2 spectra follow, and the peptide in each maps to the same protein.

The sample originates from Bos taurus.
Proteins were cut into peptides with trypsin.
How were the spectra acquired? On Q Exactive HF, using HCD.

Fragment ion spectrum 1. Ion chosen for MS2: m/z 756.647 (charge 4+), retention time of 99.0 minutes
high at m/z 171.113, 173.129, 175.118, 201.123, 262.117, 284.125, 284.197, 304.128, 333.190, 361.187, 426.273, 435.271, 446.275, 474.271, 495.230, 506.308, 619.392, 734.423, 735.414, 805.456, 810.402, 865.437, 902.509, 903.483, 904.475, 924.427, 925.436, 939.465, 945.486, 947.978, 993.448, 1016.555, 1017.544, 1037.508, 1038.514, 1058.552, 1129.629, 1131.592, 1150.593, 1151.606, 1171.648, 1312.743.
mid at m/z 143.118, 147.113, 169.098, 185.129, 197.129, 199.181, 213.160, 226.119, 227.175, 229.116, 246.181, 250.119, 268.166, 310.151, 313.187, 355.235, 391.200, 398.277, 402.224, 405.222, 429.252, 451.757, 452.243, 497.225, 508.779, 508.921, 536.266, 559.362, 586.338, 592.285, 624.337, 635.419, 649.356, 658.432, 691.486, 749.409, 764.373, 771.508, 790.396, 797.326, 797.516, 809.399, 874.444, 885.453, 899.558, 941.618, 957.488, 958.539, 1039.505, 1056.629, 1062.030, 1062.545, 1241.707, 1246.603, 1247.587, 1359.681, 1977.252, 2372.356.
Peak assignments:
175.118 → y1
435.271 → y3
506.308 → y4
619.392 → y5
734.423 → y6
805.456 → y7
902.509 → y8
451.757 → y8++
1017.544 → y9
1131.592 → y11
1246.603 → y12
1359.681 → y13
947.978 → y18++
310.151 → b3
495.230 → b5
592.285 → b6
790.396 → b8
452.243 → b9++
1016.555 → b10
508.779 → b10++
1129.629 → b11
939.465 → y18-NH3++
885.453 → b9-H2O
268.166 → int PVA
284.125 → int DPA
405.222 → int PVAH
536.266 → int PVAHM
Best candidate: TAHANPPTLLLPVAHMLDGGDPADLAFLR - very high

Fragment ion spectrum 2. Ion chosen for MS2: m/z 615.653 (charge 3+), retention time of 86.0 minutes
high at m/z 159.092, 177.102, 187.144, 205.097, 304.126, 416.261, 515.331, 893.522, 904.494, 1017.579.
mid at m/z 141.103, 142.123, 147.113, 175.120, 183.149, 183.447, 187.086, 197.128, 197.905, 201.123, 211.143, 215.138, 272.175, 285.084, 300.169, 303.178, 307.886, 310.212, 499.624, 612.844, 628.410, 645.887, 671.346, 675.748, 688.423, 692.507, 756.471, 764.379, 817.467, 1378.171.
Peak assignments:
175.120 → y1
303.178 → y2
416.261 → y3
515.331 → y4
628.410 → y5
756.471 → y6
893.522 → y7
671.346 → y11++
764.379 → y12++
205.097 → b2
187.086 → b2-H2O
300.169 → b3-H2O
177.102 → a2
159.092 → imm. W
Best candidate: GFLWDEGFHQLVIQR - very high

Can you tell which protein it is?
Mannosyl-oligosaccharide glucosidase (MOGS, A0A3Q1M9D9).

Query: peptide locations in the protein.
GFLWDEGFHQLVIQR (449-463), TAHANPPTLLLPVAHMLDGGDPADLAFLR (509-537).

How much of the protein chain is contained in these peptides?
5% (44 of 839 residues).